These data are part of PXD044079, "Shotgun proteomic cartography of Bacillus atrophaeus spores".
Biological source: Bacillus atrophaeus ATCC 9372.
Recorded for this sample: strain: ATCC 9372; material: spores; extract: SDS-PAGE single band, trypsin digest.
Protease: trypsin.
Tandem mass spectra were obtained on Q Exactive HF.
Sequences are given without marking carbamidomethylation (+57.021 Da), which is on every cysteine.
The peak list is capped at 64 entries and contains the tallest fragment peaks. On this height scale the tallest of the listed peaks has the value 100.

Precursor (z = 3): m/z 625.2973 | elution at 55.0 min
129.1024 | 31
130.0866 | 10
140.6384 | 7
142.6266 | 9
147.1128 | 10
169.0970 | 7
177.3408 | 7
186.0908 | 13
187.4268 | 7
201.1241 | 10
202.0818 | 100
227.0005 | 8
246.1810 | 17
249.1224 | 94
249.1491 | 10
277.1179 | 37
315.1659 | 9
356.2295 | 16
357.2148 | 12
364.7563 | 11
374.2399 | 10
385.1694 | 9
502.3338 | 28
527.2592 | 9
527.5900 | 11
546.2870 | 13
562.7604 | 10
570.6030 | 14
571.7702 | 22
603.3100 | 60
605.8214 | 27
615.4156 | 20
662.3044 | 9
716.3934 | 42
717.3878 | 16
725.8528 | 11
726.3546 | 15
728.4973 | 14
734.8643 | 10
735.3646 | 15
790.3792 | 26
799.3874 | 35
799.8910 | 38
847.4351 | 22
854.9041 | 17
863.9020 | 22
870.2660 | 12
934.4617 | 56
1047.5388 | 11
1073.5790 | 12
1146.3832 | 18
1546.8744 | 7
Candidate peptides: {"FEEEEHDDDIIKQVK": "99%"}
Modified residues: none | Calculated mass: 1872.8741 Da | Precursor error: -2.2 ppm | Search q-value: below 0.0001 | Taxon: Bacillus atrophaeus | Observed mass: 1872.870 Da | Order taken from the database: none
Matched peaks: 147.1128 is y1, 246.1810 is y2, 374.2399 is y3, 502.3338 is y4, 615.4156 is y5, 728.4973 is y6, 364.7563 is y6++, 1073.5790 is y9, 605.8214 is y10++, 734.8643 is y12++, 799.3874 is y13++, 863.9020 is y14++, 277.1179 is b2, 1146.3832 is b9, 129.1024 is y1-H2O, 130.0866 is y1-NH3, 356.2295 is y3-H2O, 357.2148 is y3-NH3, 725.8528 is y12-H2O++, 726.3546 is y12-NH3++, 790.3792 is y13-H2O++, 854.9041 is y14-H2O++, 249.1224 is a2, 735.3646 is y12++ iso1, 799.8910 is y13++ iso1
Another precursor seems to contribute: SNISMIGPTGSGK, charge 2, m/z 624.82; its peaks: 202.0818 is b2, 315.1659 is b3, 546.2870 is y6, 603.3100 is y7, 716.3934 is y8, 847.4351 is y9, 934.4617 is y10